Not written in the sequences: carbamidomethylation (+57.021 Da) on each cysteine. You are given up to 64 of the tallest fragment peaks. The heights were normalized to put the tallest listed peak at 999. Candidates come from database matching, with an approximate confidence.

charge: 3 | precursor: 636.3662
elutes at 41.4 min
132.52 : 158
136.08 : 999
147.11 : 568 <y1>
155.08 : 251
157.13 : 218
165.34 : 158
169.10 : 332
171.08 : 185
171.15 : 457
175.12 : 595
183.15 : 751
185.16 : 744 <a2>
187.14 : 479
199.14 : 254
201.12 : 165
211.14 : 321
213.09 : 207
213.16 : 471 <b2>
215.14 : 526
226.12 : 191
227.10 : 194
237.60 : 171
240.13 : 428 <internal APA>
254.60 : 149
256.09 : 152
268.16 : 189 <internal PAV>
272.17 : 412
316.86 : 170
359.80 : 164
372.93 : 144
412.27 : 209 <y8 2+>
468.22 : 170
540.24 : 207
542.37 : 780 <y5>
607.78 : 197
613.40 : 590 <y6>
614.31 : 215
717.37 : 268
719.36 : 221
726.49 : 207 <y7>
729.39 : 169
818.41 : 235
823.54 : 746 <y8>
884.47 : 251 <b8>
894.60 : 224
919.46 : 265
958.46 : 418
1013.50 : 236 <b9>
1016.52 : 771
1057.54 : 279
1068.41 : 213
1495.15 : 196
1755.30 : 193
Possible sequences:
- VLEEKLGDEAPIAPAVKK | high
Mods: none
Chemical formula: C86H147N21O27
Monoisotopic mass: 1906.0775 Da
Share of listed intensity explained: 31%
Backbone bonds with an ion: 8 of 17
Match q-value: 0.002
Stretches of unproven order: V1-L2, E3-D8, P14-K17

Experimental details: The proteins underwent trypsin digestion. Instrument: Q Exactive (fragmentation by HCD).